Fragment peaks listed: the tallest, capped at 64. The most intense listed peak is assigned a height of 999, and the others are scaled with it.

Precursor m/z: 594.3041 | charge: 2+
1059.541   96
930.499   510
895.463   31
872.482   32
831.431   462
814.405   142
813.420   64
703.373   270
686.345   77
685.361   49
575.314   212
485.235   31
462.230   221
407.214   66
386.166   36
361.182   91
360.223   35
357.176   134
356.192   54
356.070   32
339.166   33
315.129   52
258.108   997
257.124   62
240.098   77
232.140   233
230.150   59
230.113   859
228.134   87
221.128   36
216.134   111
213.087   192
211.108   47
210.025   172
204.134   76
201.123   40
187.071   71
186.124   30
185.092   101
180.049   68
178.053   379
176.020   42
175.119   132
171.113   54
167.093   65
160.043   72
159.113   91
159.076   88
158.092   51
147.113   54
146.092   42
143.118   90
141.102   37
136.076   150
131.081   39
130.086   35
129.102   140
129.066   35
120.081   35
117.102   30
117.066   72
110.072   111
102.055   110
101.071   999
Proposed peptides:
1) [+57.0215]-AEVQQLTEGR (0.80)
Measured neutral mass: 1186.594 Da
Peaks accounted for:
y1	175.119
y2	232.140
y3	361.182
y4	462.230
y5	575.314
y6	703.373
y7	831.431
y8	930.499
y9	1059.541
b1	129.066
b2	258.108
b3	357.176
b4	485.235
y1-NH3	158.092
y6-H2O	685.361
y6-NH3	686.345
y7-H2O	813.420
y7-NH3	814.405
y7-H2O²⁺	407.214
b2-H2O	240.098
b3-H2O	339.166
a1	101.071
a2	230.113
int EG-CO	159.076
int EG	187.071
int VQ	228.134
int QQ	257.124
int VQQ	356.192
imm(E)	102.055

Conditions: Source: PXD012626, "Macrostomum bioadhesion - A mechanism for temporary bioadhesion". This one is from Macrostomum lignano. Sample details: strain: DV1; material: adhesive footprints. Cleaved with trypsin. Fragment spectra were generated by HCD and measured on Q Exactive.